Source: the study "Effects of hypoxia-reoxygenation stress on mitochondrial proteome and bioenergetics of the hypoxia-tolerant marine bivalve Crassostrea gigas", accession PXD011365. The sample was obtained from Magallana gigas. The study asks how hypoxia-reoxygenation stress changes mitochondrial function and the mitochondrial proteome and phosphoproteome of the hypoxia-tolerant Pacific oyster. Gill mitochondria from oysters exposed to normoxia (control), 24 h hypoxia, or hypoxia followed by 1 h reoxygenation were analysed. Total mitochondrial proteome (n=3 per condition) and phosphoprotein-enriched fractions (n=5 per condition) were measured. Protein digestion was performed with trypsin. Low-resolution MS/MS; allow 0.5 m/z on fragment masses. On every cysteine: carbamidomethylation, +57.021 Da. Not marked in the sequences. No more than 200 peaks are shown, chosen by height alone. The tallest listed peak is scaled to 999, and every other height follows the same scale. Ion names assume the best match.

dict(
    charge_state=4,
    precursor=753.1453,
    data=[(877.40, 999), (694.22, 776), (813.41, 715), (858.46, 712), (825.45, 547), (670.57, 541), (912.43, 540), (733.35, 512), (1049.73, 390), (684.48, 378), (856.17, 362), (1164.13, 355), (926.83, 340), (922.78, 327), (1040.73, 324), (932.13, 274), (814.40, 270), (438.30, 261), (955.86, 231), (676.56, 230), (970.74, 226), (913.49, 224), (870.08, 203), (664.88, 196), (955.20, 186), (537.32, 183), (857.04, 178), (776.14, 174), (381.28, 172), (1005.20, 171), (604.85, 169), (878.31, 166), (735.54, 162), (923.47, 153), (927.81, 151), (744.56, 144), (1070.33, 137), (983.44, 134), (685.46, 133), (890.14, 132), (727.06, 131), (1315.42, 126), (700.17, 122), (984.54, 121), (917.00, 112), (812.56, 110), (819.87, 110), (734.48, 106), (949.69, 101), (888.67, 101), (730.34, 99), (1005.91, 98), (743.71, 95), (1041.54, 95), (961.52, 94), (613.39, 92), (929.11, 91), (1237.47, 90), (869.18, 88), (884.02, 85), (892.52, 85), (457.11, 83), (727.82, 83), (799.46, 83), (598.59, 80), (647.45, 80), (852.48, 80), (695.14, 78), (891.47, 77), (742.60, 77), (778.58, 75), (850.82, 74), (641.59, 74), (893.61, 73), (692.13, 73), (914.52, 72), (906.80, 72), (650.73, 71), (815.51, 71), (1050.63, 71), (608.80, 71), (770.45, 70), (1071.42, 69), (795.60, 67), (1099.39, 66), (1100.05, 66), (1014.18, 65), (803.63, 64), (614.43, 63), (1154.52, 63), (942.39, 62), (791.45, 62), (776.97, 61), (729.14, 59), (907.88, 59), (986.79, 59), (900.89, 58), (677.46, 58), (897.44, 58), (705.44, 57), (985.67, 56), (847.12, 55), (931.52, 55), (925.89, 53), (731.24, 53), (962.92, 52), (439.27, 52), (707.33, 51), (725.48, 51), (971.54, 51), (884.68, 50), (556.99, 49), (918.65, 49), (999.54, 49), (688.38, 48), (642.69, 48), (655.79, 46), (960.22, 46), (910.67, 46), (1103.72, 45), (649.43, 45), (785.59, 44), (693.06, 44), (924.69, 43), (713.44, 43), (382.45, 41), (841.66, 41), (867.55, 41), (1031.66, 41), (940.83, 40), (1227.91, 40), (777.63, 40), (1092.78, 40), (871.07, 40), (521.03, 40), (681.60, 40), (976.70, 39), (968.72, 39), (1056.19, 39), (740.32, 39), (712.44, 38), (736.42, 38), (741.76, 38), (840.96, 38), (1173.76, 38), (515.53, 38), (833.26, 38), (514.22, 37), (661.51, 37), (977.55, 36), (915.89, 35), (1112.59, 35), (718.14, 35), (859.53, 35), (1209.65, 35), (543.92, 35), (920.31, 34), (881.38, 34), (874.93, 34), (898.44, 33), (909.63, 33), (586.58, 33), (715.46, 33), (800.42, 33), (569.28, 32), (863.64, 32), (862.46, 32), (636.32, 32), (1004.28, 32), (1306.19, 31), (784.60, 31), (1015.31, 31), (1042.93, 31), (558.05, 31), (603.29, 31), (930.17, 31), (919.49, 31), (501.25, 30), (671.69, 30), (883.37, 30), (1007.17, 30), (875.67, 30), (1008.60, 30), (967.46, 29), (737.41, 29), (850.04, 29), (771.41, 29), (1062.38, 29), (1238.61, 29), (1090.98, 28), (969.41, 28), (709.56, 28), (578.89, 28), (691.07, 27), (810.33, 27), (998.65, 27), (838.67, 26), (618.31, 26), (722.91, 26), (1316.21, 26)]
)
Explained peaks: 381.28 -> y3; 382.45 -> y3 isotope; 438.30 -> y4; 439.27 -> y4 isotope; 537.32 -> y5; 684.48 -> y6; 813.41 -> y7; 814.40 -> y7 isotope; 856.17 -> b17^2; 912.43 -> y8; 913.49 -> y8 isotope; 949.69 -> y17^2; 970.74 -> b19^2; 983.44 -> y9; 999.54 -> b11; 1005.20 -> b20-H2O^2; 1040.73 -> b21-H2O^2; 1049.73 -> b21^2; 1112.59 -> b12; 1237.47 -> b24^2; 1315.42 -> b26^2
Best match: ILGCIAGAAGDLLDKLETQSAVEFVGYAK, very strong, 99%
Modifications: only the fixed ones
Monoisotopic mass: 3008.5529 Da
Explained intensity: 23%
Cleavages seen: 11 of 28
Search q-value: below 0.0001
Stretches of unproven order: I1-D11, L13-E17, T18-Q19, Y27-K29